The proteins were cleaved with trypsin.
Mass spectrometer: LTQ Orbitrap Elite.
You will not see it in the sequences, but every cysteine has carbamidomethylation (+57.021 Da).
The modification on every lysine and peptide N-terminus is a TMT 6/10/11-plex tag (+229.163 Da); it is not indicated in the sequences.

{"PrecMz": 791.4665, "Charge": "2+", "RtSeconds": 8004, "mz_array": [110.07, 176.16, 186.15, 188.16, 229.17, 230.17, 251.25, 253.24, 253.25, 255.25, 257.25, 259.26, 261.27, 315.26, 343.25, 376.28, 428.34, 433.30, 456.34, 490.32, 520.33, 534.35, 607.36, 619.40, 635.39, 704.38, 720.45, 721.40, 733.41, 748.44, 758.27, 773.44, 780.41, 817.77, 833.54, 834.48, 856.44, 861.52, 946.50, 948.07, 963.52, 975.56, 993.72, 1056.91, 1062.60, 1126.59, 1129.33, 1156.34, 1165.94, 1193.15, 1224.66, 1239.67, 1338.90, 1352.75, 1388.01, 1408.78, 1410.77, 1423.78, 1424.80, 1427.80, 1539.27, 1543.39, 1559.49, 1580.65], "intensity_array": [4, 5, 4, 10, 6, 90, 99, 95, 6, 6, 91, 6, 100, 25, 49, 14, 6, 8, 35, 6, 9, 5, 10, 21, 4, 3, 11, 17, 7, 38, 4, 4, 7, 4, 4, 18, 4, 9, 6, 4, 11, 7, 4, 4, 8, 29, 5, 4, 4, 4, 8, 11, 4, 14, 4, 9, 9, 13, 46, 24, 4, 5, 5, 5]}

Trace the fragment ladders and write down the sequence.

The precursor m/z of 791.4665 at charge 2+ translates to a neutral mass of 1580.918 Da.

Series: y; read from: C-terminus; start: water plus a proton (19.018):
y1 376.28: +357.26 = K(+229.16)
y2 433.30: +57.02 = G
y3 520.33: +87.03 = S
y4 607.36: +87.03 = S
y5 721.40: +114.04 = N
y6 834.48: +113.08 = L/I
y7 963.52: +129.04 = E
y8 1126.59: +163.07 = Y
y9 1239.67: +113.08 = L/I
Taking the last y ion from MH+ leaves 342.26 = L/I with the terminal +229.16

b series, N-terminal residue first, counted from a proton (1.007):
b1 343.25: +342.24 = L/I with the terminal +229.16
b2 456.34: +113.09 = L/I
b3 619.40: +163.06 = Y
b4 748.44: +129.04 = E
b5 861.52: +113.08 = L/I
b6 975.56: +114.04 = N
b7 1062.60: +87.04 = S
Taking water and the last b ion from MH+ leaves 501.32 = an open gap

The sequence assigned to this spectrum is LIYELNSSGK, and its computed mass is 1580.918 Da. The mass differences alone cannot distinguish L from I.

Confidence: secure
Fragment annotation: 230.17: cleaved tag; 315.26: a1; 343.25: b1; 376.28: y1; 428.34: a2; 433.30: y2; 456.34: b2; 520.33: y3; 607.36: y4; 619.40: b3; 704.38: y5-NH3; 720.45: a4; 721.40: y5; 748.44: b4; 834.48: y6; 861.52: b5; 946.50: y7-NH3; 963.52: y7; 975.56: b6; 1062.60: b7; 1126.59: y8; 1239.67: y9